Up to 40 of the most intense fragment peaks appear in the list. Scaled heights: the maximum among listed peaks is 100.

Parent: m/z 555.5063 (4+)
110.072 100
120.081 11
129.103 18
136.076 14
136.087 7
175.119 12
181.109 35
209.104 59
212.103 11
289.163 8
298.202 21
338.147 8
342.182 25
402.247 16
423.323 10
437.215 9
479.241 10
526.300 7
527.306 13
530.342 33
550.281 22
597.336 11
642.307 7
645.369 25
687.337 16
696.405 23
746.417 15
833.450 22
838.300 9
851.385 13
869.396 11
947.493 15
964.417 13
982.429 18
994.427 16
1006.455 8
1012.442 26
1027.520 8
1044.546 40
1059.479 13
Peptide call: HAPPFHYS(ph)SAPNSTDKLNR
Match probability: 55%
Next best: HAPPFHYSS(ph)APNSTDKLNR (prob. 40%)
Localization is not certain.
Observed mass: 2217.996 Da
Fragment matches, assuming the first:
y1 175.119
y2 289.163
y3 402.247
y4 530.342
y5 645.369
y6 746.417
y7 833.450
y8 947.493
y9 1044.546
b2 209.104
b5 550.281
b6 687.337
y9-NH3 1027.520
b9-H3PO4 1006.455
a2 181.109
int. PN 212.103
int. PPF 342.182
int. PPFH 479.241
int. PPFHY 642.307
imm H 110.072
imm F 120.081
imm Y 136.076

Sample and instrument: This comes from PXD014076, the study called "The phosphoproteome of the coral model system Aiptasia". Sample: Exaiptasia diaphana. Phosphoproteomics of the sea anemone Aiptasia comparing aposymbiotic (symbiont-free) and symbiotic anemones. Urea lysis, FASP trypsin/Lys-C digestion, high pH reversed-phase fractionation, TiO2 phosphopeptide enrichment, nanoLC on C18 with Q Exactive HF (DDA) or Orbitrap Fusion Lumos (DIA). Experimental condition: material: whole anemones; extract: TiO2 phosphopeptide enrichment after high pH fractionation. Proteins were subjected to digestion with trypsin. Note that fragments of known charge are reported as if singly charged.